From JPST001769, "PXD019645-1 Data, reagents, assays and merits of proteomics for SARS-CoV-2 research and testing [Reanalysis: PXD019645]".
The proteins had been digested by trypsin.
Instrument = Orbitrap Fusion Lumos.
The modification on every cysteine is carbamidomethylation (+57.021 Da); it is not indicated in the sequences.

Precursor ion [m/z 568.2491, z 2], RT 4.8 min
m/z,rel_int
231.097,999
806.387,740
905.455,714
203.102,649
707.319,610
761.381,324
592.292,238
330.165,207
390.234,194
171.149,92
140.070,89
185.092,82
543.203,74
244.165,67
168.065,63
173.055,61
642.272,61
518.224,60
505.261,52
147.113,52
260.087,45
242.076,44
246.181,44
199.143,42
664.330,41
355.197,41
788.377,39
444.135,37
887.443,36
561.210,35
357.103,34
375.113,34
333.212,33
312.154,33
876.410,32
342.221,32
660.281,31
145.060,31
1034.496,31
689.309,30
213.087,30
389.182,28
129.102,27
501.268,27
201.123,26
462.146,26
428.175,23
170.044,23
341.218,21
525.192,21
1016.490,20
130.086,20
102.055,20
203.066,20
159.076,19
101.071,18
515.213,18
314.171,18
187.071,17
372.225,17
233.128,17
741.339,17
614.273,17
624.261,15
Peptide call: DGSDPYQEPK
Match probability: 0.90
Modified residues: none | Calculated monoisotopic mass: 1134.4829 Da | Matched intensity: 14% | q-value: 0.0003 | Measured neutral mass: 1134.484 Da | Stretches of unproven order: D1-G2, Q7-E8
Annotation: imm Q (101.071), imm E (102.055), y1-18 (129.102), y1-17 (130.086), a2 (145.060), y1 (147.113), b2 (173.055), b3-18 (242.076), y2 (244.165), b3 (260.087), y3-18 (355.197), b4-18 (357.103), b4 (375.113), y4 (501.268), y5 (664.330), y6 (761.381), y7 (876.410)